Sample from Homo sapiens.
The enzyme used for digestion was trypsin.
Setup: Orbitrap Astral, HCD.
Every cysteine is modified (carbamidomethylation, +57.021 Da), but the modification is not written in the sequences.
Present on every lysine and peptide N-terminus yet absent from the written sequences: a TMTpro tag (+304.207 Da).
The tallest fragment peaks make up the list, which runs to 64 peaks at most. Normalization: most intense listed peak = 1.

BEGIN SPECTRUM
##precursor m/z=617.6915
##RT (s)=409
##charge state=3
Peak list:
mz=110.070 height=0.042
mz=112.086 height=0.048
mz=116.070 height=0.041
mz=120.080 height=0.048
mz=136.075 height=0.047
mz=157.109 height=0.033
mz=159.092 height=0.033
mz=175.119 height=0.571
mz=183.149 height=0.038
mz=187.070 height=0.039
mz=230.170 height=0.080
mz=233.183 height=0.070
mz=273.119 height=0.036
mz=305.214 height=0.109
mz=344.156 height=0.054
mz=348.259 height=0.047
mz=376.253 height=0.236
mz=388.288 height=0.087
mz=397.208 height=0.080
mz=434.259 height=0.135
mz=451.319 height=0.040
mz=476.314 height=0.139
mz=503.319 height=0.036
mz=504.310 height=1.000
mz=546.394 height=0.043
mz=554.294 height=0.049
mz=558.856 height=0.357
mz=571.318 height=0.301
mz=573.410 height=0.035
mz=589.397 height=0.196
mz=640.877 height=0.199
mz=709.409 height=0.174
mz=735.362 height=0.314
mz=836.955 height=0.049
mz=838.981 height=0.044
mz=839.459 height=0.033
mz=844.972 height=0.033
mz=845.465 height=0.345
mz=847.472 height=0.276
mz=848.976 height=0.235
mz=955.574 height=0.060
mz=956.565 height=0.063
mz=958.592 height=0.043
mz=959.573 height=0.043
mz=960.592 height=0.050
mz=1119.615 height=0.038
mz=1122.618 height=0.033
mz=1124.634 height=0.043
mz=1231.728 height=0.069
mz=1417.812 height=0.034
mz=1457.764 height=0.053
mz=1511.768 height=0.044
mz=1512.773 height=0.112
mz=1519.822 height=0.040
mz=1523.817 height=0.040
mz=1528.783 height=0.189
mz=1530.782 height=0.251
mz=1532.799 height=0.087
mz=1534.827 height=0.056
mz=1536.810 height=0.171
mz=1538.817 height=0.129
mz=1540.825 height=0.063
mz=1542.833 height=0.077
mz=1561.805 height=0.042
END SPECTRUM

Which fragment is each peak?
112.086 is R-NH3 immonium | 157.109 is y(1)-H2O+ | 159.092 is W immonium | 175.119 is y(1)+ | 273.119 is y(2)-NH3+ | 305.214 is cleaved tag | 344.156 is y(3)-NH3+ | 397.208 is PIAD internal | 434.259 is b(1)+ | 554.294 is y(5)-NH3+ | 558.856 is y(7)++ | 571.318 is y(5)+ | 640.877 is b(5)++ | 709.409 is y(9)++ | 735.362 is b(3)+ | 838.981 is b(9)++ | 1231.728 is y(8)+ | 1417.812 is y(9)+

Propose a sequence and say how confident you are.
EWDLKPIADR
Posterior probability: 99%

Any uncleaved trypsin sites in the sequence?
It has none.